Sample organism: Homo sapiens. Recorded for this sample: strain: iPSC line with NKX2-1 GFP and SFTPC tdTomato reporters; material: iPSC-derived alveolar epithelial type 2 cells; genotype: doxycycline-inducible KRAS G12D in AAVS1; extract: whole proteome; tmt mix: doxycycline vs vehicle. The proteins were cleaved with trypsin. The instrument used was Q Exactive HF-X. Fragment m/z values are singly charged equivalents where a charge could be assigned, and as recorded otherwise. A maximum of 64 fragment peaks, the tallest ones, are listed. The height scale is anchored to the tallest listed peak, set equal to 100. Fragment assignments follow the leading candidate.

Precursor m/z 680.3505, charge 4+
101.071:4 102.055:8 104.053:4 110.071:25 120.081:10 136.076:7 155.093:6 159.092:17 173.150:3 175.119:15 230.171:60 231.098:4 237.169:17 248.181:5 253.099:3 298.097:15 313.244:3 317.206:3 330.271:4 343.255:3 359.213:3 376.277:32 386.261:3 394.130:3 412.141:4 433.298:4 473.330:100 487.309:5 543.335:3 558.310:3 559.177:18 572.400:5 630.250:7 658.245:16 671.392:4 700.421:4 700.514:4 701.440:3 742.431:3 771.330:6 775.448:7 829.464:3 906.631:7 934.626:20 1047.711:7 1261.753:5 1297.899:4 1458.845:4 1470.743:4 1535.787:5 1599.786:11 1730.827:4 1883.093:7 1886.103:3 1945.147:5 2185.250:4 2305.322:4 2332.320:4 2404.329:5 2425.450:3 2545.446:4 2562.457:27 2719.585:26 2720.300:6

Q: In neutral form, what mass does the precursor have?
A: By the relation M = (m/z − 1.00728) × 4, M is 2717.373 Da.

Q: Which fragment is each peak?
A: 376.277 (y1), 473.330 (y2), 237.169 (y2++), 572.400 (y3), 701.440 (y4), 298.097 (b2), 412.141 (b3), 559.177 (b4), 658.245 (b5), 771.330 (b6), 1470.743 (b10), 1599.786 (b11), 1730.827 (b12), 394.130 (b3-H2O), 1535.787 (b11-CH4SO), 630.250 (a5), 231.098 (int. TE), 487.309 (int. K(tmt)E), 700.421 (int. ENVK(tmt)), 102.055 (imm E), 104.053 (imm M), 110.071 (imm H), 159.092 (imm W), 230.171 (whole tag)

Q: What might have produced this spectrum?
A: HC(cam)NM(ox)VLENVK(tmt)EMWTEVPK(tmt) (confidence 99%)

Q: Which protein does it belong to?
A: Small nuclear ribonucleoprotein Sm D2 (SNRPD2, P62316), residues 62 to 79.

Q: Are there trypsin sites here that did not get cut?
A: Count: 1. Location: after K10.